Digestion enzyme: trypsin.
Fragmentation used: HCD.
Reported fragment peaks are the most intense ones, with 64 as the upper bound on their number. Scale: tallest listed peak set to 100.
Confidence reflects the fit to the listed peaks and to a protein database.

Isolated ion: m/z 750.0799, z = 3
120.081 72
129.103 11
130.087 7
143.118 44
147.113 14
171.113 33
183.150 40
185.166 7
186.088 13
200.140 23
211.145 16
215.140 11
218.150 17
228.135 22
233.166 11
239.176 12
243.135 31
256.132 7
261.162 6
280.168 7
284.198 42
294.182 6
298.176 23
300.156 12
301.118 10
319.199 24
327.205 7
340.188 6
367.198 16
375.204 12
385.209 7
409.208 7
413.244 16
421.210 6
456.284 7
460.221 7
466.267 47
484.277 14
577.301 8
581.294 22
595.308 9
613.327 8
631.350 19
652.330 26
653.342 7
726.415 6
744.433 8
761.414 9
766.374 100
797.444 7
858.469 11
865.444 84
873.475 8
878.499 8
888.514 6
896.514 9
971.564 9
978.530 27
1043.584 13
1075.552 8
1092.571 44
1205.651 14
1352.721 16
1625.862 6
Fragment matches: [(147.113, "y1"), (218.150, "y2"), (319.199, "y3"), (466.267, "y4"), (581.294, "y5"), (652.330, "y6"), (766.374, "y7"), (865.444, "y8"), (978.530, "y9"), (1092.571, "y10"), (1205.651, "y11"), (1352.721, "y12"), (1625.862, "y15"), (171.113, "b2"), (284.198, "b3"), (413.244, "b4"), (797.444, "b8"), (896.514, "b9"), (1043.584, "b10"), (129.103, "y1-18"), (130.087, "y1-17"), (200.140, "y2-18"), (1075.552, "y10-17"), (878.499, "b9-18"), (143.118, "a2"), (183.150, "internal PI-28"), (186.088, "internal NA"), (211.145, "internal PI"), (215.140, "internal IE-28"), (228.135, "internal IN"), (233.166, "internal FI-28"), (243.135, "internal IE"), (261.162, "internal FI"), (280.168, "internal PIS-18"), (298.176, "internal PIS"), (301.118, "internal NAD"), (327.205, "internal NLV"), (340.188, "internal IEP"), (375.204, "internal FIN"), (385.209, "internal PISS"), (421.210, "internal SSVF"), (484.277, "internal PISSV"), (631.350, "internal PISSVF"), (120.081, "immonium F")]
Putative peptide: GLIEPISSVFINLVNADFTAK, 99%
Modified residues: none
Precursor mass error: +1.2 ppm
Explained intensity: 85%
Neutral mass: 2247.218 Da